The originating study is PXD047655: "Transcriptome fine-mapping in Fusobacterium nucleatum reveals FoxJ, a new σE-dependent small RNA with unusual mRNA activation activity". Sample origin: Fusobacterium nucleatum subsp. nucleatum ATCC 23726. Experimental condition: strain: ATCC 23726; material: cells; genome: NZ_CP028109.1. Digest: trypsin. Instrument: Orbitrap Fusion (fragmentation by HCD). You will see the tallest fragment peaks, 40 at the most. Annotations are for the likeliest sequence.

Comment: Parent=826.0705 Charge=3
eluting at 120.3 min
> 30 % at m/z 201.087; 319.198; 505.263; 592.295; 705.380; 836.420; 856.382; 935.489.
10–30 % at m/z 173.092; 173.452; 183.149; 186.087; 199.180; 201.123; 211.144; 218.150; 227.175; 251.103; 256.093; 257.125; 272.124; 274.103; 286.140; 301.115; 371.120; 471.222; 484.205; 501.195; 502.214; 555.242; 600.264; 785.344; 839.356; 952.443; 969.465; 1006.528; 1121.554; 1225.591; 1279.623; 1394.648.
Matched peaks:
  218.15 y2
  319.20 y3
  505.26 y5
  592.30 y6
  705.38 y7
  836.42 y8
  935.49 y9
  1006.53 y10
  1121.55 y11
  1279.62 y13
  1394.65 y14
  201.09 b2
  272.12 b3
  501.20 b5
  600.26 b6
  785.34 b8
  856.38 b9
  969.47 b10
  201.12 y2-NH3
  839.36 b9-NH3
  952.44 b10-NH3
  173.09 a2
  186.09 internal AN
  199.18 internal IL-CO
  227.18 internal IL
  256.09 internal DGT-H2O
  257.13 internal ANA
  274.10 internal DGT
  286.14 internal DVA
  301.12 internal AND
Best hit: AEANDVANAILDGTDAVMLSGETAK
How sure: 0.50
Could also be: AEANDVANAIIDGTDAVMLSGETAK 0.50
The I/L forms fit the peaks equally well.
Neutral mass: 2475.190 Da